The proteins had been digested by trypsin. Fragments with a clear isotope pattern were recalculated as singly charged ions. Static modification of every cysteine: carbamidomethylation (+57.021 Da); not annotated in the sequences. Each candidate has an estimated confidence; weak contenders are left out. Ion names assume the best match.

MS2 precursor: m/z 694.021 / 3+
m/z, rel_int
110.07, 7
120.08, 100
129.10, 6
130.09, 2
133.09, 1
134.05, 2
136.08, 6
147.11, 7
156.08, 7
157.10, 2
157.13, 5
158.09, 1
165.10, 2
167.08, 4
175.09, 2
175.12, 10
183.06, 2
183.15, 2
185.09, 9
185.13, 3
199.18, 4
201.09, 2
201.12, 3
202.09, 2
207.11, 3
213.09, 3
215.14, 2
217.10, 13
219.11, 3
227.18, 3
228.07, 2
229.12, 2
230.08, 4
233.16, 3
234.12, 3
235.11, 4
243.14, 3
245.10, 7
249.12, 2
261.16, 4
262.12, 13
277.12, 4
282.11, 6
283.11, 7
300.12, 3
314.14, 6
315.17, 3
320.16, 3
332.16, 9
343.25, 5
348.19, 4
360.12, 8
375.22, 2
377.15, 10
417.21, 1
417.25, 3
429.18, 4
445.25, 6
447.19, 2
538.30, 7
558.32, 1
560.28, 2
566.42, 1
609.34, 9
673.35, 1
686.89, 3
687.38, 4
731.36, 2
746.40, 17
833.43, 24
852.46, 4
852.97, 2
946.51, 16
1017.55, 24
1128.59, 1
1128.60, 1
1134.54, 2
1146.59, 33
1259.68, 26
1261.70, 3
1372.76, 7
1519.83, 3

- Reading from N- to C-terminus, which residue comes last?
  R, that is, arginine.

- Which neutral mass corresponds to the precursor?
  By the relation M = (m/z − 1.00728) × 3, M is 2079.041 Da.

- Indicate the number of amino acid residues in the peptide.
  18 residues long.

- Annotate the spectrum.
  {"175.12": "y1 +R", "538.30": "y4 +SYI", "609.34": "y5 +A", "746.40": "y6 +H", "833.43": "y7 +S", "946.51": "y8 +L", "1017.55": "y9 +A", "1146.59": "y10 +E", "1259.68": "y11 +L", "1372.76": "y12 +L", "686.89": "y12^2", "1519.83": "y13 +F", "852.46": "y15^2 +PS", "262.12": "b2 +FN", "377.15": "b3 +D", "1134.54": "b10", "158.09": "y1-NH3", "1128.59": "y10-H2O", "245.10": "b2-NH3", "360.12": "b3-NH3", "234.12": "a2", "157.10": "PS-CO internal", "157.13": "AL-CO internal", "167.08": "PS-H2O internal", "185.09": "PS internal", "185.13": "AL internal", "199.18": "LL-CO internal", "201.09": "EA internal", "201.12": "LS internal", "207.11": "SF-CO internal", "213.09": "DP internal", "215.14": "LE-CO internal", "217.10": "SF-H2O internal", "227.18": "LL internal", "230.08": "ND internal", "233.16": "FL-CO internal", "235.11": "SF internal", "243.14": "LE internal", "261.16": "FL internal", "282.11": "DPS-H2O internal", "300.12": "DPS internal", "332.16": "PSF internal", "348.19": "SFL internal", "445.25": "PSFL internal", "447.19": "DPSF internal", "110.07": "imm(H)", "120.08": "imm(F)", "136.08": "imm(Y)"}

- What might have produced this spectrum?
  FNDPSFLLEALSHASYIR (confidence 99%)

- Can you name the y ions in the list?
  y1, y4, y5, y6, y7, y8, y9, y10, y11, y12, y13 and y15.

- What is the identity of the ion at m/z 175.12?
  The ion at m/z 175.12 is y1, corresponding to the last residue (R), charge 1+.